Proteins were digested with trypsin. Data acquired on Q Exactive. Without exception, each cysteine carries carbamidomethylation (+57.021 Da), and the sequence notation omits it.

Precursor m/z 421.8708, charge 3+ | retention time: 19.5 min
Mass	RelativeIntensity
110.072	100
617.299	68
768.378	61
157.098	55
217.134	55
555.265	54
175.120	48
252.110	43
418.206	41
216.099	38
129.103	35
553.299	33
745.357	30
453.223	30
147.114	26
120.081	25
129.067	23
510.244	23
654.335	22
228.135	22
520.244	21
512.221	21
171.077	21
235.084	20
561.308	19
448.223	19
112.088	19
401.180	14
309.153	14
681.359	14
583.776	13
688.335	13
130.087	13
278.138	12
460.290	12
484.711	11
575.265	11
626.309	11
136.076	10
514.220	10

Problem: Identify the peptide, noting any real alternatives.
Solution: PFNHNVHNER
ID confidence: 99%

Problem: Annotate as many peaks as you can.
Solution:
m/z 110.072: imm(H)
m/z 768.378: y6
m/z 217.134: a2
m/z 555.265: y4
m/z 175.120: y1
m/z 252.110: internal NH
m/z 418.206: y3
m/z 453.223: y7 2+
m/z 120.081: imm(F)
m/z 510.244: y8 2+
m/z 654.335: y5
m/z 112.088: imm(R-NH3)
m/z 401.180: y3-NH3
m/z 583.776: y9 2+
m/z 278.138: y4 2+
m/z 575.265: y9-NH3 2+